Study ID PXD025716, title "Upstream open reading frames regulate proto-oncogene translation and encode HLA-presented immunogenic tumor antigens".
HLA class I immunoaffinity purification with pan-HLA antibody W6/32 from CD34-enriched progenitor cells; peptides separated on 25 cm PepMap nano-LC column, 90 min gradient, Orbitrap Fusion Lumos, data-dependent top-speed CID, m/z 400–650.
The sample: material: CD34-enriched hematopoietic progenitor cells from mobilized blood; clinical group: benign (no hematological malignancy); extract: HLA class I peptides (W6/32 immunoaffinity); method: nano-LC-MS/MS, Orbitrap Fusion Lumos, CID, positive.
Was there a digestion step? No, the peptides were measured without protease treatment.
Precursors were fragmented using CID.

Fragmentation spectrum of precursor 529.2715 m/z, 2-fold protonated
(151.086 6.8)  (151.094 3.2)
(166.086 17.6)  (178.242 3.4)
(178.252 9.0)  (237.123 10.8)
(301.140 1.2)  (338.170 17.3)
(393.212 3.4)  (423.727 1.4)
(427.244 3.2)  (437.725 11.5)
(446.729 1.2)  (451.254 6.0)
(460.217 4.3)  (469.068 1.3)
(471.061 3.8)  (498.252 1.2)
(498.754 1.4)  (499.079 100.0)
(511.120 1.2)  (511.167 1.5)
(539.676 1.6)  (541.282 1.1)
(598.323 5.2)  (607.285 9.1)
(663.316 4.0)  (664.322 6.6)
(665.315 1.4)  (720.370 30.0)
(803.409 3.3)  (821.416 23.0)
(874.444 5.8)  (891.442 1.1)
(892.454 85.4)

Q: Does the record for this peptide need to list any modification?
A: Negative.

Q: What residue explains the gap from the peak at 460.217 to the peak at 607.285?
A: Gap of 147.068 observed, consistent with residue mass 147.068 for phenylalanine (F).

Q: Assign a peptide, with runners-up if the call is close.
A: APYQFLTAF
Est. probability: 0.99

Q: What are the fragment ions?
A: 151.09 (b2-H2O); 166.09 (y1); 237.12 (y2); 338.17 (y3); 451.25 (y4); 460.22 (b4); 598.32 (y5); 607.29 (b5); 720.37 (b6); 803.41 (b7-H2O); 821.42 (b7); 874.44 (b8-H2O); 892.45 (b8)